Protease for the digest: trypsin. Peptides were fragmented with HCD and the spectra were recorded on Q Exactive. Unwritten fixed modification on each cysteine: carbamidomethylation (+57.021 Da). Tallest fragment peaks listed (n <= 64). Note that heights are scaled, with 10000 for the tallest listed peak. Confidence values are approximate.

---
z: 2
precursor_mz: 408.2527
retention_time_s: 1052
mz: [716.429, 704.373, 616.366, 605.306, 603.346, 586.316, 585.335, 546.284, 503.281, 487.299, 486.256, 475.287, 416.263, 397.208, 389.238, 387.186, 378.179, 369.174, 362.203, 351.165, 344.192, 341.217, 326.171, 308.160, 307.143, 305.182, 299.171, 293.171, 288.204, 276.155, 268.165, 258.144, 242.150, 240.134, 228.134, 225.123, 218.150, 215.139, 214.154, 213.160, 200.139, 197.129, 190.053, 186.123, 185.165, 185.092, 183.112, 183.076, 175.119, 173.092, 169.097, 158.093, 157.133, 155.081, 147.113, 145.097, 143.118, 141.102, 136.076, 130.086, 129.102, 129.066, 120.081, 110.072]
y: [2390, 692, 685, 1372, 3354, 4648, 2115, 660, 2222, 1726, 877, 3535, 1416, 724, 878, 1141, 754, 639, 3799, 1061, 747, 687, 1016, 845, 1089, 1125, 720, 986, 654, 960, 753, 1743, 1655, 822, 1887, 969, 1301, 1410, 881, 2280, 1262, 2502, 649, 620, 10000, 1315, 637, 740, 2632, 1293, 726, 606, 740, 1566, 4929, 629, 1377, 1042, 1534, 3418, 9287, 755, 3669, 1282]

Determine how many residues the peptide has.
It has 8 residues.

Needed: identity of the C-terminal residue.
Lysine (K)

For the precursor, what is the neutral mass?
From (m/z − 1.00728) × 2 we get 814.491 Da.

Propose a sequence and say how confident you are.
VLQIGSAK (99%)

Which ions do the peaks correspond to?
  129.102 y1-H2O
  130.086 y1-NH3
  147.113 y1
  173.092 y4-NH3²⁺
  185.165 a2
  200.139 y2-H2O
  213.160 b2
  214.154 int LQ-CO
  218.150 y2
  240.134 int IGS-H2O
  242.150 int LQ
  258.144 int IGS
  293.171 y6-H2O²⁺
  299.171 int QIG
  305.182 y3
  341.217 b3
  344.192 y4-H2O
  362.203 y4
  475.287 y5
  585.335 y6-H2O
  586.316 y6-NH3
  603.346 y6
  716.429 y7

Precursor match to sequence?
Error -0.5 ppm vs. calculated m/z 408.2529.

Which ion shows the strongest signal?
It is a2 at m/z 185.165: the first 2 residues (VL), charge 1+, minus CO.

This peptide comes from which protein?
Tryptophan--tRNA ligase, mitochondrial (WARS2, Q9UGM6), residues 334 to 341.